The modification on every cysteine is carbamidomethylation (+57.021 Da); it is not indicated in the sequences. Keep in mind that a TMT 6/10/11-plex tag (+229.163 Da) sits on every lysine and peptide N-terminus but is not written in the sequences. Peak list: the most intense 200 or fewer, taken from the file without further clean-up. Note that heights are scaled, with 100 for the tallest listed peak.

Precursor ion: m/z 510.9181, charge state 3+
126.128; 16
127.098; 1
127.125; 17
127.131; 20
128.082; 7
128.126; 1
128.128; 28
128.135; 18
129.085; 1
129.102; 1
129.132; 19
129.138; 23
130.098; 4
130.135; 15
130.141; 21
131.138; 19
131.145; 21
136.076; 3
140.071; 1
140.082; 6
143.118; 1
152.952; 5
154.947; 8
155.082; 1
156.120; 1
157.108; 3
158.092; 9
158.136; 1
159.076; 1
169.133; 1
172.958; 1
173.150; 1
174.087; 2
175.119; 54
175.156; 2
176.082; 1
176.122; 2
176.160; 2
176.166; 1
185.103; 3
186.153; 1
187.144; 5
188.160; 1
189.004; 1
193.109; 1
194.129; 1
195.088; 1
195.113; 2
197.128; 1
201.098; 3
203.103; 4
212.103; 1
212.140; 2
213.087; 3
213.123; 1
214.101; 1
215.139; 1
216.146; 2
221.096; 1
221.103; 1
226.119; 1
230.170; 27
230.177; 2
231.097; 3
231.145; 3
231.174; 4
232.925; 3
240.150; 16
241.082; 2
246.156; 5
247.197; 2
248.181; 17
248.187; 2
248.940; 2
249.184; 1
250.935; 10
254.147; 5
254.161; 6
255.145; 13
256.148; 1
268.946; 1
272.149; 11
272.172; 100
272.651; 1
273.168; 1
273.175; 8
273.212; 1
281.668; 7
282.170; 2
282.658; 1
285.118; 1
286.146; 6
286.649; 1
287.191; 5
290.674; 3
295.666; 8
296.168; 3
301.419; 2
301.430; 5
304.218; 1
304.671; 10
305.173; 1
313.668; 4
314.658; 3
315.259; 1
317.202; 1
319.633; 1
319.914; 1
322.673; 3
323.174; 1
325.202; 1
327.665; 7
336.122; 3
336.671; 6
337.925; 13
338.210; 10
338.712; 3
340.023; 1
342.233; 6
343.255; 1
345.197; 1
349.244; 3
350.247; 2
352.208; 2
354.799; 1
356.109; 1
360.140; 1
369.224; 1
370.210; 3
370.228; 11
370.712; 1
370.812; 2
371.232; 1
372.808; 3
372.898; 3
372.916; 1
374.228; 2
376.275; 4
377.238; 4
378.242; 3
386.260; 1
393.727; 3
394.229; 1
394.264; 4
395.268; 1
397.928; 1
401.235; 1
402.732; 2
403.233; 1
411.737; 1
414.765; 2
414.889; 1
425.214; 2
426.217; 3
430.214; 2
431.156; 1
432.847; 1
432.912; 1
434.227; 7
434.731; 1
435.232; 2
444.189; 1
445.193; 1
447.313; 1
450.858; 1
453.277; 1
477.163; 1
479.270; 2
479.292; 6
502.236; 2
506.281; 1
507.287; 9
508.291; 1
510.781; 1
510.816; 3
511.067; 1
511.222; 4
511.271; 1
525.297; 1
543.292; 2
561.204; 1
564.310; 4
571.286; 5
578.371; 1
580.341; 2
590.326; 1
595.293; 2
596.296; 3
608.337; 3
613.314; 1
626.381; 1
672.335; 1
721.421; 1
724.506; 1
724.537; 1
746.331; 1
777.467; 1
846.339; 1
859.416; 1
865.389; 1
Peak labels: y(1) +R 175.119 | y(2) +P 272.172 | y(6) 746.331 | y(7) +L 859.416 | y(7)²⁺ 430.214 | b(1) +G 287.191 | b(2) +M[Oxidation] 434.227 | b(3) +H 571.286 | b(3)²⁺ 286.146 | b(4) +T 672.335 | b(4)²⁺ 336.671 | y(1)-H2O 157.108 | y(1)-NH3 158.092 | y(2)-H2O 254.161 | y(2)-NH3 255.145 | b(2)-CH4SO 370.228 | b(3)-CH4SO 507.287 | b(4)-CH4SO 608.337 | b(4)-H2O²⁺ 327.665 | b(5)-CH4SO 721.421 | a(3) 543.292 | internal TEE 360.140 | intact tag 230.170 | reporter ion 126.128 | reporter ion 127.125 | reporter ion 127.131 | reporter ion 128.126 | reporter ion 128.128 | reporter ion 128.135 | reporter ion 129.132 | reporter ion 129.138 | reporter ion 130.135 | reporter ion 130.141 | reporter ion 131.138 | reporter ion 131.145 | y(1) isotope 176.122 | y(2)-NH3 isotope 256.148 | y(2) isotope 273.175 | b(3)²⁺ isotope 286.649 | b(2)-CH4SO isotope 371.232 | b(2) isotope 435.232 | b(3)-CH4SO isotope 508.291
Peptide call: GM[Oxidation]HTLTEEDPR
ID confidence: secure
Modifications: oxidation on M2 | Calculated mass: 1529.7347 Da | Bond coverage: 7 of 10 | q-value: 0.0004 | Protein: Tau-tubulin kinase 1 (Ttbk1, Q6PCN3) | Residues: 600-610 | Protein's organism: Mus musculus | Neutral mass: 1529.732 Da

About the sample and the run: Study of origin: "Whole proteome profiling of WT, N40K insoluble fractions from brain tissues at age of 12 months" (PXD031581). Taxonomy: Mus musculus. Sample conditions: run type: fraction series; material: hippocampus; time: 12 months of age; extract: RIPA-insoluble fraction (8 M urea, 2% SDS); tmt mix: wild type and N40K transgenic; fraction: 28. enzyme=trypsin. Acquisition details: instrument Q Exactive HF, fragmentation HCD.